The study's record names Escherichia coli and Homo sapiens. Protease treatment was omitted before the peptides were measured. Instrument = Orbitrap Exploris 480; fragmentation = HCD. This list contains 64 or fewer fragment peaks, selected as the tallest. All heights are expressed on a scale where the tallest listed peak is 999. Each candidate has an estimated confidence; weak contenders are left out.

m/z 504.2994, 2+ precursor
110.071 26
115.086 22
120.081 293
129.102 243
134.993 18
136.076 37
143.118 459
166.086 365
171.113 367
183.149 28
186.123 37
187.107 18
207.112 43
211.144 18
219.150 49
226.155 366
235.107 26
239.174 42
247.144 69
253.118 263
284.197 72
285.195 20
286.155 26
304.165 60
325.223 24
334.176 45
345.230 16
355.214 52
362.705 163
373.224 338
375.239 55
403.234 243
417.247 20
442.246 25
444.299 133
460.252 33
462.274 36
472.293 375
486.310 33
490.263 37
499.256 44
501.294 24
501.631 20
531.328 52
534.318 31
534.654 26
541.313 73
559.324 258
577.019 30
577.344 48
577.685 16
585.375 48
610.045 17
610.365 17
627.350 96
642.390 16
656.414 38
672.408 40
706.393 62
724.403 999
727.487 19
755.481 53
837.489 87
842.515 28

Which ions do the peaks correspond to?
120.081 (F immonium), 143.118 (a2), 166.086 (y1), 171.113 (b2), 183.149 (int(IP-CO)), 187.107 (int(VS)), 211.144 (int(IP)), 219.150 (int(FV-CO)), 226.155 (int(PK)), 235.107 (y2-H2O), 247.144 (int(FV)), 253.118 (y2), 284.197 (b3), 334.176 (y3-H2O), 362.705 (y6++), 373.224 (int(PKF)), 375.239 (int(KFV)), 462.274 (int(KFVS)), 472.293 (int(PKFV)), 486.310 (int(IPKF)), 499.256 (y4), 559.324 (int(PKFVS)), 627.350 (y5), 656.414 (b6), 706.393 (y6-H2O), 724.403 (y6), 727.487 (a7), 755.481 (b7), 837.489 (y7), 842.515 (b8)

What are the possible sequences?
GLIPKFVSF
Confidence in the match: 0.99

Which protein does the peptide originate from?
Importin subunit alpha-1 (KPNA2, P52292, Homo sapiens), residues 119 to 127.

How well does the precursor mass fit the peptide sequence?
Against the calculated m/z of 504.2999, the error is -0.9 ppm.

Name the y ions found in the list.
y1, y2, y4, y5, y6 and y7.